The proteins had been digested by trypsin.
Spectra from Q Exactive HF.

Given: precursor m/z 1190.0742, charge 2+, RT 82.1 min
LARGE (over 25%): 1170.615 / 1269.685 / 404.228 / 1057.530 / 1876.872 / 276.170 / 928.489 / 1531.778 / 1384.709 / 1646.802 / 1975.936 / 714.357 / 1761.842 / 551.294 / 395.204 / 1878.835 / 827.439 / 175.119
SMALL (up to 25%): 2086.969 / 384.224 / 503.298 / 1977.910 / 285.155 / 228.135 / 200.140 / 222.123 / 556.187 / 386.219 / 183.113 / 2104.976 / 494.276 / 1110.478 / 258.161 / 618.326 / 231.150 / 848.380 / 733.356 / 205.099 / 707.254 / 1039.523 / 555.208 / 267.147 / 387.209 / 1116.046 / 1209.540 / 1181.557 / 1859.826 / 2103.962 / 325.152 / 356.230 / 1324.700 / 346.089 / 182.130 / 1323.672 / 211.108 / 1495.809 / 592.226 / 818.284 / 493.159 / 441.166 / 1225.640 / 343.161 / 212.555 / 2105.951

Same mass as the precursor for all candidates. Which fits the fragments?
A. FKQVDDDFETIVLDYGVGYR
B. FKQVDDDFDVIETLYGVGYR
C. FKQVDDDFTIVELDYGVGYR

Answer: B
Count of matched b and y ions: 18 for A, 24 for B and 18 for C.

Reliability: confident, 99%
Ion assignments:
- y1+, 175.119
- y3+, 395.204
- y4+, 494.276
- y5+, 551.294
- y6+, 714.357
- y7+, 827.439
- y8+, 928.489
- y9+, 1057.530
- y10+, 1170.615
- y11+, 1269.685
- y12+, 1384.709
- y13+, 1531.778
- y14+, 1646.802
- y15+, 1761.842
- y16+, 1876.872
- y17+, 1975.936
- b2+, 276.170
- b3+, 404.228
- b4+, 503.298
- b5+, 618.326
- b6+, 733.356
- b7+, 848.380
- b9+, 1110.478
- b10+, 1209.540
- y9-H2O+, 1039.523
- y16-NH3+, 1859.826
- y18-NH3+, 2086.969
- b2-H2O+, 258.161
- b3-H2O+, 386.219
- precursor-NH3++, 1181.557
- int. QV-CO, 200.140
- int. QV, 228.135
- int. QVD, 343.161
- int. DDD, 346.089
- int. KQV, 356.230
- int. DDDF, 493.159